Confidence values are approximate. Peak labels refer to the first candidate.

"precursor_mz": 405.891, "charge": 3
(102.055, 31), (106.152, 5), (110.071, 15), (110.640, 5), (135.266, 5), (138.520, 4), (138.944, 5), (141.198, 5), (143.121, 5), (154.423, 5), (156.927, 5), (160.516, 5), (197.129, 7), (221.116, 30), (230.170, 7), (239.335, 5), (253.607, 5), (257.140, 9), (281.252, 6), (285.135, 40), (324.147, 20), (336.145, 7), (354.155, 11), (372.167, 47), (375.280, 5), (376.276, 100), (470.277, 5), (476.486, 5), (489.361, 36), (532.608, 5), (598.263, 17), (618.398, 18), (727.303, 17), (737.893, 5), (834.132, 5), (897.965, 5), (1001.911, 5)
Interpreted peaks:
y1: 376.276
b3: 372.167
b2: 285.135
y2: 489.361
imm. E: 102.055
y3: 618.398
b5: 598.263
b6: 727.303
imm. H: 110.071
b3-H2O: 354.155
a2: 257.140
whole tag: 230.170
Peptide candidates:
1. HFSPEELK[TMT6plex], 99%
Elemental formula: C53[13C]4H87N12[15N]O16
Intensity explained: 67%
Backbone bonds with an ion: 5 of 7
From protein: Alpha-crystallin B chain (Cryab, P23927)
Organism: Mus musculus
Residues the ladder does not order: H1-F2, P4-E5

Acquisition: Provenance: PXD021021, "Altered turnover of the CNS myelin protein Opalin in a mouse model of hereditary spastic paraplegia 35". Sample organism: Mus musculus. Conditions of this sample: material: brain myelin; mixed conditions: wild type and FA2H knockout at 6, 13 and 17 months. Peptides were produced with trypsin as the protease. The mass spectrometer used for acquisition was LTQ Orbitrap Velos. The software merged each recognised isotope cluster into one peak at charge 1.